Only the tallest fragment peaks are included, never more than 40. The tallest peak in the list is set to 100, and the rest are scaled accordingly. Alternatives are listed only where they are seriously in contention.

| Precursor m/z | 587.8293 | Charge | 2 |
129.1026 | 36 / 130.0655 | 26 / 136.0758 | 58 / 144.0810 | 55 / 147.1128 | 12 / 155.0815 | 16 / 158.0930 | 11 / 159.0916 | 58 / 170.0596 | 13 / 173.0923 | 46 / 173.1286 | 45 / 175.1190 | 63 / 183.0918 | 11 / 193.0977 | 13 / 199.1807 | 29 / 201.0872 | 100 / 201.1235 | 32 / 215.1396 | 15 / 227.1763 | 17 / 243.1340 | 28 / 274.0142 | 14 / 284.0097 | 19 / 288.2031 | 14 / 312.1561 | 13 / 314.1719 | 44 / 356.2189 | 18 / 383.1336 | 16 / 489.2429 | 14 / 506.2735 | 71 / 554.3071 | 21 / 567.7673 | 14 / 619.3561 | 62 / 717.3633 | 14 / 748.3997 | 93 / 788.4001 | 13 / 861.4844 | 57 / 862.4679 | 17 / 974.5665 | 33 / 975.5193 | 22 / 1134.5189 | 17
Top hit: AQ[Deamidated]LLELPYAR
Est. probability: 0.99
Formula: C54H87N13O16
Calculated monoisotopic mass: 1173.6394 Da
Error: +4.0 ppm
Share of listed intensity explained: 60%
Backbone bonds with an ion: 6 of 9
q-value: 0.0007
From protein: Serpin B9 (SERPINB9, P50453)
Position in protein: 214-223
Neutral mass: 1173.644 Da
Matched peaks: 201.0872 b2 | 748.3997 y6 | 506.2735 y4 | 175.1190 y1 | 619.3561 y5 | 136.0758 imm. Y | 861.4844 y7 | 173.0923 a2 | 314.1719 b3 | 974.5665 y8 | 199.1807 internal-LL-CO | 243.1340 internal-Q[Deamidated]L | 356.2189 internal-Q[Deamidated]LL | 227.1763 internal-LL | 215.1396 internal-Q[Deamidated]L-CO | 489.2429 y4-NH3 | 158.0930 y1-NH3

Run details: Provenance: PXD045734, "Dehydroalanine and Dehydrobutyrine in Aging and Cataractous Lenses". Species: Homo sapiens. Sample details: material: lens fiber cells; extract: urea-insoluble fraction; lens region: outer nucleus. The proteins underwent trypsin digestion. MS2 spectra: HCD, acquired on Q Exactive.